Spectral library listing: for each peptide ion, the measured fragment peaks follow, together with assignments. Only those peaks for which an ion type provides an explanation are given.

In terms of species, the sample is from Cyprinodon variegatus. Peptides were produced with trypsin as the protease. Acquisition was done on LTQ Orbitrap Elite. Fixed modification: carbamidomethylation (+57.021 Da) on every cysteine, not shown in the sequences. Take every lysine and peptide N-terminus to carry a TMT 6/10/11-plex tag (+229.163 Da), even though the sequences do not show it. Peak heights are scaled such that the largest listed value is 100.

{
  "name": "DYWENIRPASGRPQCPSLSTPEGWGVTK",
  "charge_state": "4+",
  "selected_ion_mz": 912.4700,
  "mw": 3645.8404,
  "mz_values": [159.092, 230.170, 284.124, 345.197, 376.276, 477.323, 508.259, 576.392, 633.413, 694.339, 819.492, 823.382, 876.513, 937.425, 1005.558, 1050.510, 1102.611, 1657.830, 1882.938, 2042.979, 2441.243, 2527.215, 2771.338, 2828.356, 3071.447, 3646.841],
  "intensity_values": [39, 50, 14, 21, 24, 46, 13, 12, 49, 14, 11, 18, 26, 25, 8, 9, 22, 38, 21, 14, 25, 11, 16, 44, 19, 100],
  "annotation": ["imm W", "cleaved tag", "int(PEG)", "b1", "y1", "y2", "b2", "y3", "y4", "b3", "y5", "b4", "y6", "b5", "y7", "b6", "y8", "b12-NH3", "b14-NH3", "b15-NH3", "y21", "b20-H2O", "b22", "b23", "b25", "precursor"]
}
Confidence: confident, 99%

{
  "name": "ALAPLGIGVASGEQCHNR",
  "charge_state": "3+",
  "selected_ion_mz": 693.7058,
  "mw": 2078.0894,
  "mz_values": [110.071, 112.087, 143.118, 171.113, 175.119, 228.135, 230.170, 252.109, 268.166, 273.212, 289.162, 298.097, 301.208, 386.296, 402.161, 409.194, 414.291, 426.221, 457.334, 485.328, 569.226, 582.382, 586.251, 667.470, 695.465, 697.285, 714.310, 724.491, 752.487, 837.578, 843.354, 865.570, 900.374, 922.591, 970.376, 987.407, 1041.419, 1058.445, 1157.510, 1197.507, 1214.530, 1384.640],
  "intensity_values": [10, 2, 5, 4, 7, 4, 15, 2, 6, 3, 6, 2, 14, 5, 2, 7, 25, 5, 7, 100, 3, 22, 6, 6, 16, 6, 9, 2, 71, 2, 3, 4, 13, 16, 5, 21, 3, 29, 4, 3, 17, 3],
  "annotation": ["imm H", "imm R-NH3", "int(LG-CO)", "int(LG)", "y1", "int(GIG)", "cleaved tag", "int(HN)", "int(PLG)", "a1", "y2", "int(CH)", "b1", "a2", "int(SGEQ)", "y3-NH3", "b2", "y3", "a3", "b3", "y4-NH3", "b4", "y4", "a5", "b5", "y5-NH3", "y5", "a6", "b6", "a7", "y6", "b7", "y7", "b8", "y8-NH3", "y8", "y9-NH3", "y9", "y10", "y11-NH3", "y11", "y13"]
}
Confidence: confident, 99%

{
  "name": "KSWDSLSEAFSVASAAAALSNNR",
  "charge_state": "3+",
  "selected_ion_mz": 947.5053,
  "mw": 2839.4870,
  "mz_values": [120.081, 159.077, 175.119, 214.120, 230.114, 230.170, 235.109, 272.136, 301.152, 386.178, 403.206, 430.773, 473.212, 490.239, 587.427, 603.321, 674.361, 745.396, 816.432, 848.953, 887.462, 974.501, 975.574, 1034.604, 1045.539, 1062.598, 1144.607, 1147.682, 1175.672, 1231.642, 1234.719, 1244.706, 1262.713, 1363.753, 1373.748, 1378.698, 1391.751, 1434.798, 1449.740, 1462.779, 1581.863, 1609.867, 1665.815, 1678.885],
  "intensity_values": [9, 3, 6, 2, 3, 12, 3, 4, 3, 2, 3, 2, 2, 5, 3, 5, 6, 9, 13, 7, 10, 17, 63, 7, 34, 38, 11, 25, 31, 11, 10, 17, 48, 29, 24, 8, 100, 8, 4, 51, 7, 11, 3, 23],
  "annotation": ["imm F", "int(AS)", "y1", "int(AAA)", "int(ASA)", "cleaved tag", "int(FS)", "y2-NH3", "int(ASAA)", "y3-NH3", "y3", "b3++", "y4-NH3", "y4", "b1", "y5", "y6", "y7", "y8", "b11++", "y9", "y10", "b4", "a5", "y11", "b5", "y12", "a6", "b6", "y13", "a7", "b7-H2O", "b7", "a8", "b8-H2O", "y14", "b8", "a9", "y15", "b9", "a10", "b10", "y17", "b11-H2O"]
}
Confidence: confident, 99%

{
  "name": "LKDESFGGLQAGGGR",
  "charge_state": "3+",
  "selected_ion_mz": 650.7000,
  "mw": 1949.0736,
  "mz_values": [101.071, 112.087, 120.081, 158.092, 175.119, 230.170, 315.259, 329.158, 343.254, 417.221, 516.309, 703.405, 772.405, 815.536, 919.466, 1006.504, 1135.541, 1235.710, 1292.727],
  "intensity_values": [6, 8, 6, 11, 16, 100, 6, 7, 5, 8, 10, 11, 13, 21, 10, 11, 14, 17, 81],
  "annotation": ["imm Q", "imm R-NH3", "imm F", "y1-NH3", "y1", "cleaved tag", "a1", "y4-NH3", "b1", "y5", "b5++", "b9++", "y9", "b3", "y10", "y11", "y12", "b7", "b8"]
}
Confidence: confident, 99%